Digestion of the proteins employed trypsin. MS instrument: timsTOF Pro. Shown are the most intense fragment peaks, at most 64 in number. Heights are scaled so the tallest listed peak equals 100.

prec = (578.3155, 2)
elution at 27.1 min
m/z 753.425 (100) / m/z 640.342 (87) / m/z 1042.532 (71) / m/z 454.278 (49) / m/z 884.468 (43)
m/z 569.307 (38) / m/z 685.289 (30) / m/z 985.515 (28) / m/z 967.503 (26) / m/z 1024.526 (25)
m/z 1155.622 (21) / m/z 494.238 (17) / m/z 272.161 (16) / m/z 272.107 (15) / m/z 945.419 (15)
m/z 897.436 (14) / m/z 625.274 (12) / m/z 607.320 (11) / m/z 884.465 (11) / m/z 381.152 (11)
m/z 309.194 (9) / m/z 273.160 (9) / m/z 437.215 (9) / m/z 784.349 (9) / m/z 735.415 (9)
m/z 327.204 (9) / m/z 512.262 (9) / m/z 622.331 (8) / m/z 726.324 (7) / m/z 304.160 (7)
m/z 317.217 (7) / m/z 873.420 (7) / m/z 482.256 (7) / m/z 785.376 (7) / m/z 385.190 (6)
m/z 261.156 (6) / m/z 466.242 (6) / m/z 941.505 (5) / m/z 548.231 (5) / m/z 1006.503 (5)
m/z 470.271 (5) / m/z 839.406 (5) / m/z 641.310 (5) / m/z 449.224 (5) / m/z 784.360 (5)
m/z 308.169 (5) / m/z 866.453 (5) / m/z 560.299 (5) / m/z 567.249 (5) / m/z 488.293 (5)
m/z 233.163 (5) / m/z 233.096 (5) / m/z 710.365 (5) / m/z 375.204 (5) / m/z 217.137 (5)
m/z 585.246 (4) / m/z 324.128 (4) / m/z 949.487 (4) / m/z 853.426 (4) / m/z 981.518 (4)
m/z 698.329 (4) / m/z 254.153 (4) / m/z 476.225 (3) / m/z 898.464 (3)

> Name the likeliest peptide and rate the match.
LGTMLADHGLK
Probability: 99%

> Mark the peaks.
317.22 = y3; 454.28 = y4; 569.31 = y5; 640.34 = y6; 753.43 = y7; 884.47 = y8; 985.52 = y9; 1042.53 = y10; 272.16 = b3; 839.41 = b8; 622.33 = y6-18; 735.42 = y7-18; 866.45 = y8-18; 967.50 = y9-18; 1024.53 = y10-18; 254.15 = b3-18; 385.19 = b4-18; 1155.62 = parent; 233.10 = int. TM; 324.13 = int. ADH; 381.15 = int. ADHG; 437.22 = int. LADH